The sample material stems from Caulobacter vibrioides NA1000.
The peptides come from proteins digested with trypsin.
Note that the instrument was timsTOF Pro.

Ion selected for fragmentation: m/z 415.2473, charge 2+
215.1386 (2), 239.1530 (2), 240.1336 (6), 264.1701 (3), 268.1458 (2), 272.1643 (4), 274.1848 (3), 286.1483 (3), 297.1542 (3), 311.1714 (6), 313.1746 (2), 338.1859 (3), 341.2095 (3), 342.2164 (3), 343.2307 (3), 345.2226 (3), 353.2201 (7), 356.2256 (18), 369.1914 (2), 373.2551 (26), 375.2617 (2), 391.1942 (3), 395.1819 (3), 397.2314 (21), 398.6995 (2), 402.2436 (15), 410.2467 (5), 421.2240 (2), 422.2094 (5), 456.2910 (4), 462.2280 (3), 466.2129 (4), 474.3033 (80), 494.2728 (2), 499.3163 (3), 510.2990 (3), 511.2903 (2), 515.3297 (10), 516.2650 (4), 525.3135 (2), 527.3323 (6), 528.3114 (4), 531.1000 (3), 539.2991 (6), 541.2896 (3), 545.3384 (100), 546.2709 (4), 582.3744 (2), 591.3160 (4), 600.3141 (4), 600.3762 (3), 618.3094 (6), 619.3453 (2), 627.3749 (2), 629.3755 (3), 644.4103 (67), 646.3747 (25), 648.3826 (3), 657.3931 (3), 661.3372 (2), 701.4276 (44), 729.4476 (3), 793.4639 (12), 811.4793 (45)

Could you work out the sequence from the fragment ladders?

With m/z 415.2473 and charge 2+, the precursor has a neutral mass of 828.480 Da.

Reading the y ions from the C-terminus, with water plus a proton (19.018) as the start:
y2 274.1848: +255.1670 = maybe R + V; order not shown
y3 373.2551: +99.0703 = V
y4 474.3033: +101.0482 = T
y5 545.3384: +71.0351 = A
y6 644.4103: +99.0719 = V
y7 701.4276: +57.0173 = G
Beyond the last y ion, up to the whole peptide (MH+): 128.06 = Q

These steps get as far as QGVATV[255.1670 Da], leaving the gaps open.

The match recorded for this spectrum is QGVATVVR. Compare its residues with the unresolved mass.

255.1670 = VR (calculated 255.170)
Calculated mass 828.482 Da; observed 828.480 Da.

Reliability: confident
Peak annotations:
545.3384,y5
474.3033,y4
644.4103,y6
701.4276,y7
373.2551,y3
356.2256,y3-17
527.3323,y5-18
456.2910,y4-18
528.3114,y5-17
342.2164,y7-18^2
264.1701,y5-18^2
338.1859,b4-18
274.1848,y2
627.3749,y6-17